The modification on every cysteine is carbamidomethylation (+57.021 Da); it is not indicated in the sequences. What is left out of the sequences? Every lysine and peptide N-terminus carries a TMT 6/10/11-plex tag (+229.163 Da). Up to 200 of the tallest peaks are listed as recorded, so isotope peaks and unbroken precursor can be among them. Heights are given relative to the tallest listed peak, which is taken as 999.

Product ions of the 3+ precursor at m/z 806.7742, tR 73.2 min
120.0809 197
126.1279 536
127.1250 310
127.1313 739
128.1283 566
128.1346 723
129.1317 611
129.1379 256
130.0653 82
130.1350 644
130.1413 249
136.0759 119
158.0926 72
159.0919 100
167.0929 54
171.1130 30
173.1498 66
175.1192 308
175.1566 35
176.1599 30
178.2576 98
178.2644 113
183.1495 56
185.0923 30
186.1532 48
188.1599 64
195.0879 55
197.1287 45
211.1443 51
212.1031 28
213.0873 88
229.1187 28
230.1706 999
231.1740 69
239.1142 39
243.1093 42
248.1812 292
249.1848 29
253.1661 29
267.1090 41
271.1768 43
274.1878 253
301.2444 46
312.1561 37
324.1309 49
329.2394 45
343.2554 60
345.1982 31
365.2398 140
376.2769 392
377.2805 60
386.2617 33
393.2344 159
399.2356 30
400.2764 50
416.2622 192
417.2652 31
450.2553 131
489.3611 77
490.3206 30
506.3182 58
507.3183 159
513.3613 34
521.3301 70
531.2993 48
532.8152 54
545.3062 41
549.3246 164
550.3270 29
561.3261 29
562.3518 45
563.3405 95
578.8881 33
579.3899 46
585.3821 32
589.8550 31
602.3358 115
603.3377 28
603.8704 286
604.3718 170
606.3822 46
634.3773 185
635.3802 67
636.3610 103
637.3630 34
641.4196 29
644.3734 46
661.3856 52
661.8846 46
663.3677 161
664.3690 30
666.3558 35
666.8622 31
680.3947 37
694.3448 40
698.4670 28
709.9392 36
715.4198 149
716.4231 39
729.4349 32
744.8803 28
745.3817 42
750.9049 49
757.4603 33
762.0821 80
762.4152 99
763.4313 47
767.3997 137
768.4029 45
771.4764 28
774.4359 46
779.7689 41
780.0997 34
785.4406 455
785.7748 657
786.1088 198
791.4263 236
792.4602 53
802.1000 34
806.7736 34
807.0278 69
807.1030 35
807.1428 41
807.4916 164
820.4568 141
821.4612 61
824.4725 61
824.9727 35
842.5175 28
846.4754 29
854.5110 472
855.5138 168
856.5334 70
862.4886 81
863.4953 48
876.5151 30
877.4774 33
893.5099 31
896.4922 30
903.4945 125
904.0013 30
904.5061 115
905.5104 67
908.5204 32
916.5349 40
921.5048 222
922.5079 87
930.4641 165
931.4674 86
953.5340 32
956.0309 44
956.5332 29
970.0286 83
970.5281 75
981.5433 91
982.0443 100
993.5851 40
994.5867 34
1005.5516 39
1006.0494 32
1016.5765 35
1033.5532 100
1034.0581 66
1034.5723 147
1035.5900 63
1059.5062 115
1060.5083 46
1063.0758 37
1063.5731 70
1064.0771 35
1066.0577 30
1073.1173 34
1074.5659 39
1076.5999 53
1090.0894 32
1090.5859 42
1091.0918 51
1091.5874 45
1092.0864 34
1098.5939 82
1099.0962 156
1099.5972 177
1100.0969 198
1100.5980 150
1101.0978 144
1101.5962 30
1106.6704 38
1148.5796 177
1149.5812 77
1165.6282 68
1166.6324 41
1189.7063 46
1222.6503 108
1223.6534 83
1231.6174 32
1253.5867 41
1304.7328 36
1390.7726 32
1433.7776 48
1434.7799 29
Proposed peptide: YGVNQLEDM(ox)LRPLVEAGLR, 99%
Modified residues: oxidation on M9
Error: +2.8 ppm
Share of listed intensity explained: 49%
Bonds covered: 15 of 18
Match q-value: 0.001
Source protein: Delta-aminolevulinic acid dehydratase (Alad, G3HHZ9)
Residues: 56-74
Observed mass: 2417.301 Da
Residues whose order the peaks leave open: L6-E7, L10-R11, A16-G17
Assigned peaks:
126.13,tag reporter
127.13,tag reporter
127.13,tag reporter
128.13,tag reporter
128.13,tag reporter
129.13,tag reporter
129.14,tag reporter
130.14,tag reporter
130.14,tag reporter
136.08,imm(Y)
158.09,y1-NH3
175.12,y1
230.17,cleaved tag
231.17,cleaved tag iso1
271.18,y2-NH3
365.24,a1
393.23,b1
399.24,y4-NH3
416.26,y4
417.27,y4 iso1
450.26,b2
521.33,a3
545.31,y5
549.32,b3
550.33,b3 iso1
562.35,y10++
644.37,y6
663.37,b4
664.37,b4 iso1
757.46,y7
763.43,a5
785.44,precursor-CH4SO+++
785.77,precursor-CH4SO+++ iso1
786.11,precursor-CH4SO+++ iso2
791.43,b5
806.77,precursor+++
807.10,precursor+++ iso1
854.51,y8
855.51,y8 iso1
993.59,y9-NH3
994.59,y9-NH3 iso1
1005.55,a7
1033.55,b7
1066.06,b17++
1106.67,y10-NH3
1148.58,b8
1149.58,b8 iso1
1231.62,b9-CH4SO

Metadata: The sample was taken from Cricetulus griseus. Digest: trypsin. Mass spectrometer Orbitrap Fusion Lumos, fragmentation HCD.